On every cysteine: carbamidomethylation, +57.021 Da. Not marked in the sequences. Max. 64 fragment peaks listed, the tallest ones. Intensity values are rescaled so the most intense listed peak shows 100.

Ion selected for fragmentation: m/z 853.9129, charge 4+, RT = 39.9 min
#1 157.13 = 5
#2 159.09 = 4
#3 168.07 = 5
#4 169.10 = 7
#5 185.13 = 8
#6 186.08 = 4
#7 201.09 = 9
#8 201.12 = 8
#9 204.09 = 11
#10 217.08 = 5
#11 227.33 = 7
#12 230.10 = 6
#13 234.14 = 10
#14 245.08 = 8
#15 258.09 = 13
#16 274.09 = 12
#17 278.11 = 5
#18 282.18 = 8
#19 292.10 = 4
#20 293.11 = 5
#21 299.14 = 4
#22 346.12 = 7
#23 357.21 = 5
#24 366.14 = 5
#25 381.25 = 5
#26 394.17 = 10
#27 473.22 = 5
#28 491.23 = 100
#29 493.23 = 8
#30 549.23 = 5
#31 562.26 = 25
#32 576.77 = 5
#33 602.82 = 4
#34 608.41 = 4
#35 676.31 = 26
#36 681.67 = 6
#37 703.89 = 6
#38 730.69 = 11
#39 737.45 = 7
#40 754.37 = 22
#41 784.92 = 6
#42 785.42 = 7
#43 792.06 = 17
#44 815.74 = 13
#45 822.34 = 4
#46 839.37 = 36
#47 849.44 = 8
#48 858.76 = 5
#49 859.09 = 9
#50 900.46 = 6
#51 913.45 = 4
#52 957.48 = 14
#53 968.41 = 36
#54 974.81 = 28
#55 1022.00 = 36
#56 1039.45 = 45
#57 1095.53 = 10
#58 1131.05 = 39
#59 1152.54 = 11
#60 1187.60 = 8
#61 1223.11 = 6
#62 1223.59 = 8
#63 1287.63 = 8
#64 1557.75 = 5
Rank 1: DLKPAIVKVYDYYETDEFAIAEYNAPCSK
Posterior probability: 0.99
PTMs: only the fixed ones
Calculated mass: 3411.6221 Da
Precursor error: +0.1 ppm
Backbone bonds with an ion: 16 of 28
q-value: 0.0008
Precursor neutral mass: 3411.622 Da
Stretches of unproven order: D1-K3, P4-V7, K8-Y13, T15-D16, S28-K29
Peak labels:
m/z 157.13: int. AI-CO
m/z 169.10: int. PA
m/z 185.13: int. AI
m/z 201.09: int. AE
m/z 201.12: a2
m/z 217.08: int. TD
m/z 230.10: int. PC-CO
m/z 234.14: y2
m/z 245.08: int. DE
m/z 258.09: int. PC
m/z 278.11: int. YN
m/z 282.18: int. PAI
m/z 293.11: int. YE
m/z 346.12: int. ETD
m/z 357.21: b3
m/z 381.25: int. PAIV
m/z 394.17: y3
m/z 473.22: y4-H2O
m/z 491.23: y4
m/z 562.26: y5
m/z 576.77: y10^2
m/z 608.41: int. PAIVKV
m/z 676.31: y6
m/z 681.67: b17^3
m/z 730.69: b18^3
m/z 737.45: b7
m/z 754.37: b19^3
m/z 784.92: b13^2
m/z 785.42: b13^2 M+1
m/z 792.06: b20^3
m/z 815.74: b21^3
m/z 822.34: y7-NH3
m/z 839.37: y7
m/z 849.44: b14^2
m/z 858.76: b22^3
m/z 859.09: b22^3 M+1
m/z 957.48: b16^2
m/z 968.41: y8
m/z 974.81: b25^3
m/z 1022.00: b17^2
m/z 1039.45: y9
m/z 1095.53: b18^2
m/z 1131.05: b19^2
m/z 1152.54: y10
m/z 1187.60: b20^2
m/z 1223.11: b21^2
m/z 1287.63: b22^2

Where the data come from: Conditions of this sample: material: plasma. Protease used: trypsin. Ions fragmented via HCD.